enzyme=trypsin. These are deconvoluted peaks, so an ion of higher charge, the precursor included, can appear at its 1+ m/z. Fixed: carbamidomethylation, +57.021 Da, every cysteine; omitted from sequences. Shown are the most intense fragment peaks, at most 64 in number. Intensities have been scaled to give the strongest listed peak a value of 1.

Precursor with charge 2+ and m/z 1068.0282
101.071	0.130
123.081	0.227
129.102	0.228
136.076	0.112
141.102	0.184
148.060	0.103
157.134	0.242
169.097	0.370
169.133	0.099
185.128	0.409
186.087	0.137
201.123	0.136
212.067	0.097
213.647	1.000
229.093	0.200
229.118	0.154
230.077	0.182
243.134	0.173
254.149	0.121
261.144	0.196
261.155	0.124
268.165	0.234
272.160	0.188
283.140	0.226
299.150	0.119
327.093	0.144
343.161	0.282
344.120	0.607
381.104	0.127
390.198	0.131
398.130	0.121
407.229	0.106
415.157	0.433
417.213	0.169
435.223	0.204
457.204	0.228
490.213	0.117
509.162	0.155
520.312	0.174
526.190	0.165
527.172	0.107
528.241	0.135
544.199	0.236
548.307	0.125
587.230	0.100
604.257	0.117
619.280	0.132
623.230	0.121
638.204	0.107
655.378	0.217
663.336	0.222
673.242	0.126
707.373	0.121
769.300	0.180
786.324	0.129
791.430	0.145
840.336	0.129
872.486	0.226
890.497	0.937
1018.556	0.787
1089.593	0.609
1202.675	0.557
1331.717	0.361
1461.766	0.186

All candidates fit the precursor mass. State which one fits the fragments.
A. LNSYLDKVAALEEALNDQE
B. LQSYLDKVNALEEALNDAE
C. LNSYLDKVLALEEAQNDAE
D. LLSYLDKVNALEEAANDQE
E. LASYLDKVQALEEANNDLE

LASYLDKVQALEEANNDLE, choice E. The b and y ions that match come to 1 for A, 1 for B, 1 for C, 1 for D and 15 for E.

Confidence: confident
Matched peaks:
- imm. Q, 101.071
- imm. Y, 136.076
- y_1, 148.060
- a_2, 157.134
- b_2, 185.128
- internal AN, 186.087
- internal LD-CO, 201.123
- internal NN, 229.093
- internal LD, 229.118
- internal ND, 230.077
- y_2-H2O, 243.134
- b_3-H2O, 254.149
- y_2, 261.144
- b_3, 272.160
- internal NDL, 343.161
- internal NND, 344.120
- a_4, 407.229
- internal ANND, 415.157
- b_4-H2O, 417.213
- b_4, 435.223
- internal NNDL, 457.204
- y_4, 490.213
- a_5, 520.312
- b_5, 548.307
- y_5-NH3, 587.230
- y_5, 604.257
- b_6, 663.336
- y_7-H2O, 786.324
- b_7, 791.430
- b_8-H2O, 872.486
- b_8, 890.497
- b_9, 1018.556
- b_10, 1089.593
- b_11, 1202.675
- b_12, 1331.717